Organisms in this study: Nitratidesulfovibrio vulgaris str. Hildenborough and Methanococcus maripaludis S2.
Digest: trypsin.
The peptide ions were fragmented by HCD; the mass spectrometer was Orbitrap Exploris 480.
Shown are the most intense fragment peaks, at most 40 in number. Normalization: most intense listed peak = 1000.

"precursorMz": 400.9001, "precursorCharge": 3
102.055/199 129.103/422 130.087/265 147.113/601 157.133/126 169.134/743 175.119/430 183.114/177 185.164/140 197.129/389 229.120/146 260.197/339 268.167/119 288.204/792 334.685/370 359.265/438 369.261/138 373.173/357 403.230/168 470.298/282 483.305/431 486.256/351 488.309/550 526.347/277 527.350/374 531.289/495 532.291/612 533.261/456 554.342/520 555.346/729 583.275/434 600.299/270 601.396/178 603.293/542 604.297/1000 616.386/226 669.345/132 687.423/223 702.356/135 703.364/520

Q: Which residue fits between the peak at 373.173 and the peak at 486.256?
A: Taking the difference yields 113.083, in agreement with leucine or isoleucine (L/I), residue mass 113.084.

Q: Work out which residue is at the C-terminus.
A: K, that is, lysine.

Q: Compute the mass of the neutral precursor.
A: It comes to 1199.678 Da, via (m/z − 1.00728) × 3.

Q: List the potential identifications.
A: KEDLNIEVIK (confident, 99%)

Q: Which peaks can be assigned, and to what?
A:
y_1: 147.113
y_2: 260.197
y_3: 359.265
y_4: 488.309
y_5: 601.396
b_3: 373.173
b_4: 486.256
b_5: 600.299
y_1-H2O: 129.103
y_1-NH3: 130.087
y_4-H2O: 470.298
b_5-NH3: 583.275
imm(E): 102.055
Probably co-isolated: RLVNALQDIR, charge 3, m/z 399.91; its peaks: y_1 175.119, y_2 288.204, b_3 369.261, y_3 403.230, b_4 483.305, y_4 531.289, b_5 554.342